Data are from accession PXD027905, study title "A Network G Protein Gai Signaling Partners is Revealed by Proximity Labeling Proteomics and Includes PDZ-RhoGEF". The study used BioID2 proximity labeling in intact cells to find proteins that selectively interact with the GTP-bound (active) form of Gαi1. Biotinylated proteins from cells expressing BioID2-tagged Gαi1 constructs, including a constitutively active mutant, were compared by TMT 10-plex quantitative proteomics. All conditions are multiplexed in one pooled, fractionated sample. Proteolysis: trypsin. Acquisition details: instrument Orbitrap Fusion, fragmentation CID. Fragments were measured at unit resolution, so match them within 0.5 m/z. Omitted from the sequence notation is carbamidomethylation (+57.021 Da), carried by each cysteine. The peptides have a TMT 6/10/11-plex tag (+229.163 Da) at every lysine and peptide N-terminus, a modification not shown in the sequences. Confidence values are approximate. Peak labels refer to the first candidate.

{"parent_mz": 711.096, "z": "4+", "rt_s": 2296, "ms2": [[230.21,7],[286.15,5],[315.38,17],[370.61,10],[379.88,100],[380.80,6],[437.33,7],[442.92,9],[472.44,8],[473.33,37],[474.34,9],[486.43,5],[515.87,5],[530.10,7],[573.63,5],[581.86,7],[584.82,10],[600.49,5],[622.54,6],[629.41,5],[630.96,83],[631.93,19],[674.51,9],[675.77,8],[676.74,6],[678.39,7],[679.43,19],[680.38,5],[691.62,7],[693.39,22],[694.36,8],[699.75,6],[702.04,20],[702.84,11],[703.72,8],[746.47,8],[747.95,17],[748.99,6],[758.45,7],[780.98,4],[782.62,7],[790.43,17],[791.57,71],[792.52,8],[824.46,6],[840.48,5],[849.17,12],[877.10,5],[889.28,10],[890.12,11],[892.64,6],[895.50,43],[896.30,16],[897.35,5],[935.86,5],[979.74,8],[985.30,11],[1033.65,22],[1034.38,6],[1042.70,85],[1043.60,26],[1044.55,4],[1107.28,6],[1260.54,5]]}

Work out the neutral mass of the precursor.
Take the m/z, subtract 1.00728, multiply what remains by 4, and you get 2840.355 Da.

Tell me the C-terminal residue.
Lysine (K).

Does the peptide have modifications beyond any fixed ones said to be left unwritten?
Modifications to report: none.

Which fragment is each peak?
y2 +PK 473.33
y3 +R 629.41
y4 +E 758.45
y4^2 379.88
y5^2 +D 437.33
y10^2 675.77
y12^2 +GS 747.95
y13^2 +S 791.57
y14^2 +D 849.17
y15^2 +S 892.64
y16^2 +S 935.86
y17^2 +S 979.74
b5^2 442.92
b9 1260.54
b9^2 630.96
b10^2 +S 674.51
b12^2 +GS 746.47
b15^2 +SSS 877.10
b17^2 +SE 985.30
b18^2 +D 1042.70
b13-H2O^2 780.98
b14-H2O^2 824.46
b18-H2O^2 1033.65
a3 600.49
y2 isotope 474.34

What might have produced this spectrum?
RQNQQSSSDSGSSSSSEDERPK (99%)